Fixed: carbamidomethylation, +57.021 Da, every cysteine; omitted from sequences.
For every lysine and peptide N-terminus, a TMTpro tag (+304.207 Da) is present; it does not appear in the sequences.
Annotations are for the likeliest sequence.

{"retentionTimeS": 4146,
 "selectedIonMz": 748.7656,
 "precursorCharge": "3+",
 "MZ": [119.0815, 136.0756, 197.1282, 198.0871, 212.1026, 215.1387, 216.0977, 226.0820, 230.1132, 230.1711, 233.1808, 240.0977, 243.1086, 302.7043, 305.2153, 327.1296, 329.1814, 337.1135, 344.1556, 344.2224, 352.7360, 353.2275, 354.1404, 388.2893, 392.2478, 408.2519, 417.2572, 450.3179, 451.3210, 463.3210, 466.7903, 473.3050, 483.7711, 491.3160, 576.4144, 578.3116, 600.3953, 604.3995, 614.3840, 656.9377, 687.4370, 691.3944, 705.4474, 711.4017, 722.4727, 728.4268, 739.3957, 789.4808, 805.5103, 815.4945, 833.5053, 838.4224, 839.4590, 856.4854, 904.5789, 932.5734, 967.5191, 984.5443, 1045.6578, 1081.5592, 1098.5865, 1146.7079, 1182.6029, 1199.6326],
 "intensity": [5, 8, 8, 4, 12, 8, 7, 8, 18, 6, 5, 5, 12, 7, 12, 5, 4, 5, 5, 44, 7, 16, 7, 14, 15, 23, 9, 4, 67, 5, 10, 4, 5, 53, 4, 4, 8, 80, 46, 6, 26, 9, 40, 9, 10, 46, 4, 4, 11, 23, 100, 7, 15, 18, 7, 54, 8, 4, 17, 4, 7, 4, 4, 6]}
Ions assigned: 451.3210 y1 +K | 614.3840 y2 +Y | 728.4268 y3 +N | 856.4854 y4 +Q | 984.5443 y5 +Q | 1098.5865 y6 +N | 1199.6326 y7 +T | 392.2478 b1 +S | 491.3160 b2 +V | 604.3995 b3 +L | 705.4474 b4 +T | 833.5053 b5 +Q | 932.5734 b6 +V | 1045.6578 b7 +L | 1146.7079 b8 +T | 711.4017 y3-NH3 | 839.4590 y4-NH3 | 967.5191 y5-NH3 | 1081.5592 y6-NH3 | 1182.6029 y7-NH3 | 473.3050 b2-H2O | 687.4370 b4-H2O | 815.4945 b5-H2O | 463.3210 a2 | 805.5103 a5 | 904.5789 a6 | 197.1282 LT-H2O internal | 198.0871 TN-H2O internal | 212.1026 TQ-H2O internal | 215.1387 LT internal | 216.0977 TN internal | 230.1132 TQ internal | 243.1086 NQ internal | 329.1814 TQV internal | 344.1556 TNQ internal | 136.0756 Imm-Y | 305.2153 cleaved tag
Candidates, best first:
* SVLTQVLTNQQNYK: 0.99
Modifications: only the fixed ones
Molecular formula: C87[13C]14H168N22[15N]4O30
Theoretical neutral mass: 2243.2771 Da
Cleavages seen: 13 of 13
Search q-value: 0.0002
Species: Homo sapiens

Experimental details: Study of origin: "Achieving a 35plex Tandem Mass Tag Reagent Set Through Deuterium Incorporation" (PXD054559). Sample source (organism): Homo sapiens. The sample: material: cells. The peptides result from digestion with trypsin. Which fragmentation method? HCD.